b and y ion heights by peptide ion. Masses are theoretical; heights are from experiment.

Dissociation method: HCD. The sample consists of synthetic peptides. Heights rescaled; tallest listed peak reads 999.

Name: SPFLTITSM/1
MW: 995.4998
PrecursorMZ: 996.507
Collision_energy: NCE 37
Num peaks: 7
150.058 38 y1
185.092 535 b2
237.090 72 y2
332.160 999 b3
338.138 35 y3
445.245 225 b4
546.292 124 b5

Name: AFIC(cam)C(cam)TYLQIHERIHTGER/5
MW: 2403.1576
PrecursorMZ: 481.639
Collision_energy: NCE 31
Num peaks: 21
175.119 235 y1
219.113 425 b2
332.197 180 b3
361.183 62 y3
416.558 104 y10+++
434.741 114 y7++
459.244 190 y11+++
462.231 107 y4
492.228 109 b4
496.939 825 y12+++
499.262 269 y8++
551.294 537 y13+++
567.792 811 y9++
584.976 192 y14+++
599.290 56 y5
624.334 867 y10++
638.320 161 y15+++
688.363 999 y11++
744.905 729 y12++
826.437 285 y13++
876.961 145 y14++

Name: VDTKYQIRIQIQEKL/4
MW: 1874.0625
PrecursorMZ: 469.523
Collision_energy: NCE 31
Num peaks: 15
132.102 740 y1
215.103 125 b2
260.197 234 y2
368.187 35 b6++
389.239 60 y3
415.903 24 b10+++
514.317 32 y8++
517.298 75 y4
520.647 217 y12+++
554.330 470 y13+++
570.859 88 y9++
592.672 999 y14+++
634.888 140 y10++
716.420 739 y11++
780.467 172 y12++

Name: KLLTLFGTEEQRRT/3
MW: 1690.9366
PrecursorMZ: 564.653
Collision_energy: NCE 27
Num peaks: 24
120.066 6 y1
242.186 127 b2
276.167 9 y2
280.667 81 y4++
345.188 39 y5++
355.270 77 b3
387.250 2 b7++
409.709 3 y6++
456.318 20 b4
460.233 8 y7++
488.744 72 y8++
560.326 9 y4
562.278 187 y9++
569.402 23 b5
618.820 153 y10++
669.344 401 y11++
689.369 4 y5
708.896 3 b12++
716.471 5 b6
725.886 999 y12++
782.428 661 y13++
874.540 2 b8
1003.582 2 b9
1132.625 5 b10

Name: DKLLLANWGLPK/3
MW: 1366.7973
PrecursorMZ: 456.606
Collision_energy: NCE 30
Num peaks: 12
147.113 143 y1
244.129 82 b2
244.166 999 y2
357.213 134 b3
357.250 42 y3
414.271 338 y4
470.297 464 b4
583.381 257 b5
600.350 278 y5
654.419 113 b6
714.393 252 y6
785.430 107 y7

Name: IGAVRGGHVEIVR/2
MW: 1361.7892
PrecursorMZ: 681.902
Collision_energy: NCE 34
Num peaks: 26
171.113 173 b2
175.119 816 y1
242.150 263 b3
274.187 122 y2
341.218 36 b4
374.714 225 b8++
376.724 36 y6++
387.271 285 y3
424.248 196 b9++
433.746 46 y8++
488.770 999 b10++
497.319 138 b5
511.796 68 y9++
516.314 86 y4
545.312 250 b11++
594.846 86 b12++
615.382 85 y5
625.360 55 y12++
748.421 162 b8
752.441 88 y6
809.463 64 y7
847.490 76 b9
866.484 598 y8
976.532 367 b10
1089.616 98 b11
1188.685 189 b12

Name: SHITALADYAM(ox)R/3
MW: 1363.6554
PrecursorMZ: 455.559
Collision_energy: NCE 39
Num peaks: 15
175.119 269 y1
197.099 77 y3++
225.098 999 b2
278.631 30 y4++
322.154 130 y2
338.182 500 b3
393.191 434 y3
439.230 200 b4
510.267 493 b5
556.255 201 y4
623.351 184 b6
671.282 159 y5
694.388 24 b7
742.319 56 y6
809.415 22 b8

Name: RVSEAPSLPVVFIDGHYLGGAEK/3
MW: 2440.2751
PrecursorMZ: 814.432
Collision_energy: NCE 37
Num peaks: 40
147.113 116 y1
276.155 44 y2
343.209 14 b3
347.193 31 y3
364.190 28 b7++
404.214 44 y4
420.732 73 b8++
437.725 34 y8++
461.235 199 y5
466.235 28 y9++
469.259 125 b9++
472.251 89 b4
518.793 38 b10++
523.749 30 y10++
543.289 209 b5
568.327 37 b11++
574.320 203 y6
580.291 29 y11++
653.825 41 y12++
703.359 20 y13++
727.373 396 b7
737.383 203 y7
801.420 17 y15++
840.457 999 b8
852.957 22 b16++
874.442 76 y8
931.463 211 y9
934.489 17 b17++
1036.579 252 b10
1046.490 220 y10
1135.647 140 b11
1159.574 143 y11
1282.715 50 b12
1306.643 151 y12
1395.799 14 b13
1405.711 70 y13
1504.779 18 y14
1510.826 36 b14
1567.848 30 b15
1601.832 21 y15

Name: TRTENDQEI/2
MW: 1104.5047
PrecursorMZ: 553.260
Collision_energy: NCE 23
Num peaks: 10
132.102 440 y1
258.156 114 b2
261.145 254 y2
359.162 128 b6++
423.191 255 b7++
487.712 833 b8++
602.289 175 b5
717.316 308 b6
845.375 903 b7
974.417 999 b8

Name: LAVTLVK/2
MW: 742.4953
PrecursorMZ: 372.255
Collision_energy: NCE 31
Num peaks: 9
147.113 357 y1
185.128 588 b2
246.181 674 y2
284.197 23 b3
359.265 289 y3
385.245 391 b4
460.313 573 y4
559.381 887 y5
630.419 999 y6

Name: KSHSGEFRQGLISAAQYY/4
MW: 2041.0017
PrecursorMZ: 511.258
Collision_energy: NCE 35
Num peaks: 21
182.081 999 y1
216.134 14 b2
249.127 5 b5++
345.145 218 y2
353.193 30 b3
372.184 12 b10+++
409.879 38 b11+++
440.225 16 b4
447.574 5 b12+++
476.585 58 b13+++
497.247 6 b5
500.264 11 b14+++
529.262 7 b9++
557.773 58 b10++
614.315 307 b11++
635.333 7 y11++
670.857 182 b12++
714.373 251 b13++
749.892 376 b14++
785.410 247 b15++
849.440 85 b16++

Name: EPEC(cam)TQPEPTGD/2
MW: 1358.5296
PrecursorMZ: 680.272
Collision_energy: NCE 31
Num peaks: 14
134.045 82 y1
191.066 151 y2
227.103 175 b2
292.114 138 y3
356.145 26 b3
389.167 999 y4
516.176 38 b4
518.209 13 y5
615.262 132 y6
617.224 48 b5
745.282 300 b6
842.335 27 b7
971.378 223 b8
1169.478 15 b10

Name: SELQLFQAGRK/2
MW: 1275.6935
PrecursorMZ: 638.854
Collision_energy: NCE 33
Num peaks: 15
147.113 462 y1
217.082 883 b2
330.166 360 b3
360.235 140 y3
431.272 227 y4
458.225 270 b4
474.275 112 y8++
530.817 338 y9++
559.331 462 y5
571.309 180 b5
706.399 999 y6
718.377 89 b6
819.484 926 y7
947.542 538 y8
1060.626 177 y9

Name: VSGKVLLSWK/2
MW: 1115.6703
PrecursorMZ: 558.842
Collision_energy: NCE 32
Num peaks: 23
147.113 256 y1
187.108 137 b2
244.129 6 b3
333.192 166 y2
372.224 138 b4
373.234 15 y6++
392.750 4 b8++
420.224 229 y3
437.281 77 y7++
465.792 274 y8++
471.293 116 b5
485.790 3 b9++
509.308 999 y9++
533.308 174 y4
584.377 75 b6
646.392 318 y5
697.461 64 b7
745.461 400 y6
784.493 96 b8
873.556 39 y7
930.577 214 y8
970.572 31 b9
1017.609 185 y9